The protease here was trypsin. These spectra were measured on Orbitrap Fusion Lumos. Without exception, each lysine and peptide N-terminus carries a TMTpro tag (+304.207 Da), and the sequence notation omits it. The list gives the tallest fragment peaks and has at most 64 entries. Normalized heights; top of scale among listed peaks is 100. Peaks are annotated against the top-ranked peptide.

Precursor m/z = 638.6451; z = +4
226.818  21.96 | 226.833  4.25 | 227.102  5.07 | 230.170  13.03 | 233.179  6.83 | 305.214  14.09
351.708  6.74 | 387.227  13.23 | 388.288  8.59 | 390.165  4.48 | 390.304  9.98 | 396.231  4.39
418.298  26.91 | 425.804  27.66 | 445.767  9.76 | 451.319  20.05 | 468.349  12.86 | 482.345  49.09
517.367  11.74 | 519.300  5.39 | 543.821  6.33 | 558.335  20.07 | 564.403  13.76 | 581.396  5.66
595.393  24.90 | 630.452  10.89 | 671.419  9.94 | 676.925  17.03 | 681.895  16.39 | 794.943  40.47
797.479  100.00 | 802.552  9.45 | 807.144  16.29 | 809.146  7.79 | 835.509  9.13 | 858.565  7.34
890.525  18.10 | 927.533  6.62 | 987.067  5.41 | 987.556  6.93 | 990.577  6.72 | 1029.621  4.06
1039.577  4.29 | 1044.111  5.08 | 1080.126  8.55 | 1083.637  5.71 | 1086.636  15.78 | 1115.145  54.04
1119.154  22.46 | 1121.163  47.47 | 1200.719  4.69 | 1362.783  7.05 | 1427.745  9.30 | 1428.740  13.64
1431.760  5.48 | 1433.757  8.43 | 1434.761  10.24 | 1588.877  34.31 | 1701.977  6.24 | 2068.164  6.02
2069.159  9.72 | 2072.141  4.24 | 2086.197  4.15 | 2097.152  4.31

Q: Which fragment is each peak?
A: 1029.621 y6, 1086.636 y7, 543.821 y7^2+, 1362.783 y9, 681.895 y9^2+, 1588.877 y11, 794.943 y11^2+, 418.298 b1, 425.804 b2^2+, 482.345 b3^2+, 595.393 b5^2+, 676.925 b6^2+, 835.509 b9^2+, 390.304 a1, 390.165 internal PEY, 305.214 tag ion

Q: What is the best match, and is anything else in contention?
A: IKLPEYLGFFAGKR
ID confidence: 99%

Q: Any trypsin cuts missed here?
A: 2 skipped, after K2 and K13.